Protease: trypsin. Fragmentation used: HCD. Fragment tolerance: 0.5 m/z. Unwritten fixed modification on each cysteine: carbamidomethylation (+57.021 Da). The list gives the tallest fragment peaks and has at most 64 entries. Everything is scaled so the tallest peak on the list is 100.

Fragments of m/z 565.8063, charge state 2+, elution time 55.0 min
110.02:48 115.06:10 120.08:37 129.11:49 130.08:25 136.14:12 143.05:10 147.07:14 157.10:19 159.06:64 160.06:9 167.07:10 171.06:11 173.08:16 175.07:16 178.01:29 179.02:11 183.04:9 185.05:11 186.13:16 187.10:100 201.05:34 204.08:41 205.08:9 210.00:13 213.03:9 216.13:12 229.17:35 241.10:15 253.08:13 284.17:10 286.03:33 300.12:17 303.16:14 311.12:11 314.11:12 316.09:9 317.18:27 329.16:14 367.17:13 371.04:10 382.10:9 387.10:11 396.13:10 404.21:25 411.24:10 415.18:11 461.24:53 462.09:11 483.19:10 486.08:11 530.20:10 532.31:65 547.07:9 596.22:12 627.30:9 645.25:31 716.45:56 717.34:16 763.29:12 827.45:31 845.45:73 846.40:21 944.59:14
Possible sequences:
1. DAVEALAGSLGK	high
Monoisotopic mass: 1129.5979 Da
Error: +0.1 ppm
Matched intensity: 54%
Peptide ends: one end was not made by the enzyme
Residues whose order the peaks leave open: D1-A2
Identified fragments:
110.02 48 none
115.06 10 none
120.08 37 none
129.11 49 y_1-18
130.08 25 none
136.14 12 none
143.05 10 none
147.07 14 y_1
157.10 19 none
159.06 64 a_2
160.06 9 none
167.07 10 none
171.06 11 none
173.08 16 none
175.07 16 none
178.01 29 none
179.02 11 none
183.04 9 none
185.05 11 none
186.13 16 y_2-18
187.10 100 b_2
201.05 34 none
204.08 41 y_2
205.08 9 none
210.00 13 none
213.03 9 none
216.13 12 none
229.17 35 none
241.10 15 none
253.08 13 none
284.17 10 none
286.03 33 b_3
300.12 17 y_3-17
303.16 14 none
311.12 11 none
314.11 12 none
316.09 9 none
317.18 27 y_3
329.16 14 none
367.17 13 none
371.04 10 none
382.10 9 none
387.10 11 a_4 or y_4-17
396.13 10 none
404.21 25 y_4
411.24 10 none
415.18 11 b_4
461.24 53 y_5
462.09 11 y_5 13C
483.19 10 none
486.08 11 b_5
530.20 10 none
532.31 65 y_6
547.07 9 none
596.22 12 none
627.30 9 none
645.25 31 y_7
716.45 56 y_8
717.34 16 y_8 13C
763.29 12 none
827.45 31 none
845.45 73 y_9
846.40 21 y_9 13C
944.59 14 y_10